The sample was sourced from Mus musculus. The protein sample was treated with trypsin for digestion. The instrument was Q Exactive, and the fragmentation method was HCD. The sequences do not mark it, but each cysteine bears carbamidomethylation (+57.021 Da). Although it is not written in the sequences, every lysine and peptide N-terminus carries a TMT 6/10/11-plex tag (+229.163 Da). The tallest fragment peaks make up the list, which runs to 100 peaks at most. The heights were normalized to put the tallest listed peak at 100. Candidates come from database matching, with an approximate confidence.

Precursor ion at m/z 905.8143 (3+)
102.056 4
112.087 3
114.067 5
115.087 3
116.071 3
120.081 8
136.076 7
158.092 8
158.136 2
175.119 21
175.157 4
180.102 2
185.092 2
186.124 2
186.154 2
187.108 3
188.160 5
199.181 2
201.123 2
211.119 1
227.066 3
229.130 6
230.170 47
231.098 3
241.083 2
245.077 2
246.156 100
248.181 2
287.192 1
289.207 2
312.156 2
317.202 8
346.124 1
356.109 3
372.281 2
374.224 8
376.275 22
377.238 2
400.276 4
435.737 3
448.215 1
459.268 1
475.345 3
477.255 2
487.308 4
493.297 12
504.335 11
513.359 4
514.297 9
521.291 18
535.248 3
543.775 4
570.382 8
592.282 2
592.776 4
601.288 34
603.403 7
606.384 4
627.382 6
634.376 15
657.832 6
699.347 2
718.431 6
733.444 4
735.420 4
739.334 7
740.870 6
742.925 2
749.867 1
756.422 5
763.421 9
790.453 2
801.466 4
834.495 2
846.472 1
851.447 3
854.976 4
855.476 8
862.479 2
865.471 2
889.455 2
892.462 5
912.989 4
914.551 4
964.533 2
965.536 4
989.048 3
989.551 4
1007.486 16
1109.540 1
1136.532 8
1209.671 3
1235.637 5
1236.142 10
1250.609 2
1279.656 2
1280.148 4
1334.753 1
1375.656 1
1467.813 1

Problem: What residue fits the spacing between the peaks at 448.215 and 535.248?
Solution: It works out to 87.033, which fits serine (S) (residue mass 87.032).

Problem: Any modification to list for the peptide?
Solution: No.

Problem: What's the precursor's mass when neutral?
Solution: Taking the proton mass 1.00728 off the m/z and then multiplying by 3 gives 2714.421 Da.

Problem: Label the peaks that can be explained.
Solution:
- 175.119: y1 +R
- 246.156: y2 +A
- 448.215: y4 +SD
- 535.248: y5 +S
- 739.334: y7 +GF
- 1209.671: y9 +LK
- 790.453: y13++
- 854.976: y14++ +E
- 317.202: b1 +S
- 374.224: b2 +G
- 521.291: b3 +F
- 634.376: b4 +I
- 763.421: b5 +E
- 892.462: b6 +E
- 1007.486: b7 +D
- 1136.532: b8 +E
- 989.048: b14++
- 1235.637: b19++
- 158.092: y1-NH3
- 229.130: y2-NH3
- 1375.656: b11-H2O
- 289.207: a1
- 493.297: a3
- 606.384: a4
- 735.420: a5
- 201.123: int(SI)
- 227.066: int(ED-H2O)
- 245.077: int(ED)
- 102.056: E immonium
- 112.087: R-NH3 immonium
- 120.081: F immonium
- 230.170: cleaved tag
- 855.476: y14++ isotope
- 989.551: b14++ isotope
- 1236.142: b19++ isotope

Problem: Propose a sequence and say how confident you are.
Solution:
1. SGFIEEDELGSILKGFSSDAR	99%